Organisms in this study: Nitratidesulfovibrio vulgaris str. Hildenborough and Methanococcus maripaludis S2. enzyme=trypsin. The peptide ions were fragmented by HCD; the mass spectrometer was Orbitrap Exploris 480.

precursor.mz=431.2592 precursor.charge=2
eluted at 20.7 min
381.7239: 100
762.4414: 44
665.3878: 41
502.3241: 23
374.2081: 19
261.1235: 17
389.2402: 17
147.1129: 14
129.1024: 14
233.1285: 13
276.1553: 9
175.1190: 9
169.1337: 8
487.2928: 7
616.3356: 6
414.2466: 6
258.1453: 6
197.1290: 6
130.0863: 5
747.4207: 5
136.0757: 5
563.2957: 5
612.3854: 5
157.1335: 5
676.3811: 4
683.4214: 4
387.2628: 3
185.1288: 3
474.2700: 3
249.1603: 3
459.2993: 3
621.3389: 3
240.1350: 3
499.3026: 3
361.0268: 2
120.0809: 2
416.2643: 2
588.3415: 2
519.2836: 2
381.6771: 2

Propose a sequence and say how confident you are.
VPYIIEK (99%)

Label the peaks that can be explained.
y1-18 (129.1024); y1-17 (130.0863); immonium Y (136.0757); y1 (147.1129); a2 (169.1337); b2 (197.1290); int. PY-28 (233.1285); y2-18 (258.1453); int. PY (261.1235); y2 (276.1553); int. PYI (374.2081); y6^2+ (381.7239); y3 (389.2402); int. PYII (487.2928); y4 (502.3241); int. YIIE (519.2836); int. PYIIE (616.3356); y5 (665.3878); y6 (762.4414)

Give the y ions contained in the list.
y1, y2, y3, y4, y5 and y6.

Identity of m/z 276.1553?
Identity of m/z 276.1553: y2 - the last 2 residues (EK), charge 1+.